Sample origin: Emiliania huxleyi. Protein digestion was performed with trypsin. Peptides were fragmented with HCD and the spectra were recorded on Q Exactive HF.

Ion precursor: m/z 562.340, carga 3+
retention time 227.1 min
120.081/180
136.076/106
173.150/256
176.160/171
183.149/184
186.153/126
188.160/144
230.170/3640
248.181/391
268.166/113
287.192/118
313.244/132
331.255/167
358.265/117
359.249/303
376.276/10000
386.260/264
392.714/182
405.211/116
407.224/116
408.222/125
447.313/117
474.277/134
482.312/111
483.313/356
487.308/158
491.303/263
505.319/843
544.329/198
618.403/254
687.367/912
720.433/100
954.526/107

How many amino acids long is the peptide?
Number of residues: 11.

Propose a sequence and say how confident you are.
[TMT6plex]-GVWDPLGLIEK[TMT6plex] (very high, 99%)

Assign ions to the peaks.
m/z 230.170: tag ion
m/z 268.166: int(PLG)
m/z 287.192: b1
m/z 358.265: a2
m/z 359.249: y1-NH3
m/z 376.276: y1
m/z 386.260: b2
m/z 487.308: y2-H2O
m/z 505.319: y2
m/z 618.403: y3
m/z 687.367: b4
m/z 954.526: b7

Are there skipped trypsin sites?
None present.

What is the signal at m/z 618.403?
m/z: 618.403 | Ion: y3 | Description: the last 3 residues (IEK), charge 1+

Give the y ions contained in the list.
y1, y2 and y3.